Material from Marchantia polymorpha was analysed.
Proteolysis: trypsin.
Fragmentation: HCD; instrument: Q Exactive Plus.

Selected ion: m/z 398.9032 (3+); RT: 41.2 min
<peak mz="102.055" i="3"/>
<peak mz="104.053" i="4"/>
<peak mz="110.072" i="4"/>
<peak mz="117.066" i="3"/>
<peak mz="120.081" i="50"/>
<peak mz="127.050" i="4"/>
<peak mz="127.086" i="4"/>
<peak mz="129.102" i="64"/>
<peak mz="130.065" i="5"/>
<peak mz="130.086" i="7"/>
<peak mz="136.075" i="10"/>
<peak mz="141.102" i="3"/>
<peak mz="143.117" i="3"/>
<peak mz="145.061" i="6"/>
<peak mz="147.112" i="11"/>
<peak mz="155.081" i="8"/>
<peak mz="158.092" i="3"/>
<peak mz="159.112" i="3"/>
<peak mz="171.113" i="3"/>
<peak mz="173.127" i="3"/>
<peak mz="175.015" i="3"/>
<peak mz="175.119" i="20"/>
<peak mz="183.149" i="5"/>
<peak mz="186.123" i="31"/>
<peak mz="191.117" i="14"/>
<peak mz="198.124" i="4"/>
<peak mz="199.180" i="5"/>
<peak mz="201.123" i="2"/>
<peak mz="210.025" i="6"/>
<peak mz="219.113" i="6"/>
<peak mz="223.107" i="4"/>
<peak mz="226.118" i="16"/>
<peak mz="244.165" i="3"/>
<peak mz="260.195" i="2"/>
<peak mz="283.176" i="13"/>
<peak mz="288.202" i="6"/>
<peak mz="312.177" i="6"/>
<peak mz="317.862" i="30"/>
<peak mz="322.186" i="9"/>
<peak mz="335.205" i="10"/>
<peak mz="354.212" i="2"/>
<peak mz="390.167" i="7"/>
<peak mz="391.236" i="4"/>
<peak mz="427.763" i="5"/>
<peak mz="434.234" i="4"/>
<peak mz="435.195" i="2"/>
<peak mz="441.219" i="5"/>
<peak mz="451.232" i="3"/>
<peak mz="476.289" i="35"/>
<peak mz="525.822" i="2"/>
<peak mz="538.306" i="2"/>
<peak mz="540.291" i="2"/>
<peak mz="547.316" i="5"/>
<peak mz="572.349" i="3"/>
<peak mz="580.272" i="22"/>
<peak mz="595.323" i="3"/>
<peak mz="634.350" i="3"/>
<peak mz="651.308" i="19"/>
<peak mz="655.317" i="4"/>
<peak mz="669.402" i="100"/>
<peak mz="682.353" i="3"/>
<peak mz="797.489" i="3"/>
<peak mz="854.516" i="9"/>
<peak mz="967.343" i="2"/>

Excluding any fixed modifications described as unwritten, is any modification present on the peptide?
No modifications to list.

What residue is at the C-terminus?
Arginine [R].

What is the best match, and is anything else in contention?
GSVPGKPGNLLR 0.99

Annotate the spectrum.
y6+ = 669.402, y9++ = 476.289, y9+++ = 317.862, y1+ = 175.119, b3-H2O+ = 226.118, PGK internal = 283.176, y6++ = 335.205, y8+ = 854.516, b2+ = 145.061, b7++ = 312.177, y2+ = 288.202, y8++ = 427.763, b2-H2O+ = 127.050, y5+ = 572.349, y1-NH3+ = 158.092, y7+ = 797.489, a2+ = 117.066, y10++ = 525.822